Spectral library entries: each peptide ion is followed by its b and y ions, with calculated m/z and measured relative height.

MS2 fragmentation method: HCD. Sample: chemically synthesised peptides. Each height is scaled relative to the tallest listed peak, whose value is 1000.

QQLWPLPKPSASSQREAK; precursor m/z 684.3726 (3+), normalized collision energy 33
147.113:253 [y1] 218.150:40 [y2]
257.124:181 [b2] 370.208:134 [b3]
530.773:420 [y10++] 556.288:45 [b4]
594.820:110 [y11++] 643.347:612 [y12++]
699.889:107 [y13++] 748.415:614 [y14++]
805.416:90 [y7] 841.455:176 [y15++]
876.453:78 [y8] 963.485:130 [y9]
1060.538:1000 [y10] 1188.633:51 [y11]
1285.686:360 [y12]

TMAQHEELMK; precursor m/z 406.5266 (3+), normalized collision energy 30
147.113:1000 [y1] 233.095:173 [b2]
278.153:261 [y2] 391.237:100 [y3]
393.694:480 [y6++] 457.724:50 [y7++]
493.242:514 [y8++] 520.280:186 [y4]
558.762:210 [y9++] 649.323:331 [y5]
786.381:644 [y6] 985.477:33 [y8]

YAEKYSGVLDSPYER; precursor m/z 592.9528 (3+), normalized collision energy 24
175.119:197 [y1] 235.108:227 [b2]
282.642:317 [y4++] 326.158:221 [y5++]
440.214:122 [y7++] 449.719:142 [b8++]
467.225:119 [y3] 506.261:104 [b9++]
563.774:381 [b10++] 564.278:989 [y4]
607.290:164 [b11++] 651.310:740 [y5]
742.341:60 [b6] 766.337:1000 [y6]
771.875:224 [y13++] 799.362:262 [b7]
807.394:194 [y14++] 879.421:324 [y7]
898.430:869 [b8] 1011.515:94 [b9]
1126.542:60 [b10]

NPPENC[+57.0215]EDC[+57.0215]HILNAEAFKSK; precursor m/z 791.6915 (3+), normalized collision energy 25
147.113:13 [y1] 212.103:242 [b2]
234.145:56 [y2] 309.156:34 [b3]
362.240:30 [y3] 438.198:24 [b4]
509.308:19 [y4] 552.241:14 [b5]
580.345:41 [y5] 627.219:52 [b10++]
629.351:22 [y11++] 683.761:81 [b11++]
709.366:143 [y12++] 740.303:48 [b12++]
766.880:19 [y13++] 780.425:17 [y7]
797.325:15 [b13++] 831.401:24 [y14++]
832.843:13 [b14++] 894.468:84 [y8]
897.365:19 [b15++] 911.417:52 [y15++]
932.883:16 [b16++] 956.341:43 [b8]
968.438:103 [y16++] 1006.417:22 [b17++]
1007.552:128 [y9] 1032.959:87 [y17++]
1081.486:1000 [y18++] 1120.636:28 [y10]
1130.012:19 [y19++]

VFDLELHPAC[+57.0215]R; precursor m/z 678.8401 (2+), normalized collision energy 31
175.119:148 [y1] 247.144:85 [b2]
320.653:66 [y5++] 335.150:33 [y2]
362.171:345 [b3] 377.195:44 [y6++]
406.187:40 [y3] 441.716:16 [y7++]
475.255:65 [b4] 498.258:135 [y8++]
503.239:1000 [y4] 555.772:134 [y9++]
604.298:109 [b5] 629.306:179 [y10++]
640.298:558 [y5] 717.382:65 [b6]
753.382:348 [y6] 854.441:120 [b7]
882.425:292 [y7] 995.509:112 [y8]
1022.531:15 [b9] 1110.536:271 [y9]
1257.604:33 [y10]

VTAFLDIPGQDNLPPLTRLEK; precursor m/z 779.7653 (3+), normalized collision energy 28
147.113:19 [y1] 201.123:174 [b2]
272.160:64 [b3] 419.229:87 [b4]
477.293:139 [y8++] 532.313:48 [b5]
646.388:17 [y5] 647.340:79 [b6]
740.910:22 [y13++] 760.424:44 [b7]
789.436:1000 [y14++] 845.978:259 [y15++]
856.525:52 [y7] 903.491:465 [y16++]
953.578:286 [y8] 960.033:366 [y17++]
1033.568:214 [y18++] 1069.086:301 [y19++]
1119.610:54 [y20++] 1180.705:34 [y10]
1577.865:56 [y14]